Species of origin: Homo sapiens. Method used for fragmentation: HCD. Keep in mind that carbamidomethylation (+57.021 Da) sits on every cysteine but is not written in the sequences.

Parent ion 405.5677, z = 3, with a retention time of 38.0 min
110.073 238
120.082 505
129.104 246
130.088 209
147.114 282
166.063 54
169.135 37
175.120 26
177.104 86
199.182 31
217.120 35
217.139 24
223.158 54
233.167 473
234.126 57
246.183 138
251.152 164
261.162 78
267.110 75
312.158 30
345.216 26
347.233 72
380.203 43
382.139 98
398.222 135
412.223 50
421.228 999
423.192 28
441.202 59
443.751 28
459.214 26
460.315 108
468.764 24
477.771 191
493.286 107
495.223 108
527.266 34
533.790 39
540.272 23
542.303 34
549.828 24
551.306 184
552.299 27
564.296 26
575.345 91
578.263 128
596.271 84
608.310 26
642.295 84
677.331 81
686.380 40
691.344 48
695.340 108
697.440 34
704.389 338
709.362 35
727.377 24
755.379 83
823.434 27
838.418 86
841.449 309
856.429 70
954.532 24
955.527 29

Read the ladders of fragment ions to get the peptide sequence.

Neutral precursor mass: 1213.681 Da, from m/z 405.5677 at charge 3+.

The y-ion series, read from the C-terminus, with a start of 19.018 (water plus a proton):
y1 147.114: +128.096 = K
y2 246.183: +99.069 = V
y3 347.233: +101.050 = T
y4 460.315: +113.082 = L/I
y5 575.345: +115.030 = D
y6 704.389: +129.044 = E
y7 841.449: +137.060 = H
y8 954.532: +113.083 = L/I
MH+ - last y ion: 260.16 = a gap that may be F + L/I (this step gives no order)

The b-ion series, read from the N-terminus, with a start of 1.007 (one proton):
b2 261.162: +260.155 = a gap that may be F + L/I (this step gives no order)
b? 755.379: +494.217 = a gap that this step does not resolve

That gives [260.155 Da]LHEDLTVK; these steps do not settle the rest. Each L may be isoleucine.

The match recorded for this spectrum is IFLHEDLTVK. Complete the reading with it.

Gap 260.155 -> IF (260.152)
The peptide's calculated mass is 1213.671 Da.

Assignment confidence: 99%
Explained peaks: 110.073 -> immonium H | 120.082 -> immonium F | 129.104 -> y1-H2O | 130.088 -> y1-NH3 | 147.114 -> y1 | 223.158 -> internal LH-CO | 233.167 -> a2 | 246.183 -> y2 | 251.152 -> internal LH | 261.162 -> b2 | 267.110 -> internal HE | 347.233 -> y3 | 382.139 -> internal HED | 398.222 -> internal FLH | 412.223 -> y7-H2O^2+ | 421.228 -> y7^2+ | 459.214 -> internal EDLT | 460.315 -> y4 | 468.764 -> y8-H2O^2+ | 477.771 -> y8^2+ | 495.223 -> internal LHED | 527.266 -> internal FLHE | 542.303 -> y9-H2O^2+ | 551.306 -> y9^2+ | 575.345 -> y5 | 686.380 -> y6-H2O | 704.389 -> y6 | 755.379 -> b6 | 823.434 -> y7-H2O | 841.449 -> y7 | 954.532 -> y8 | 955.527 -> y8 iso1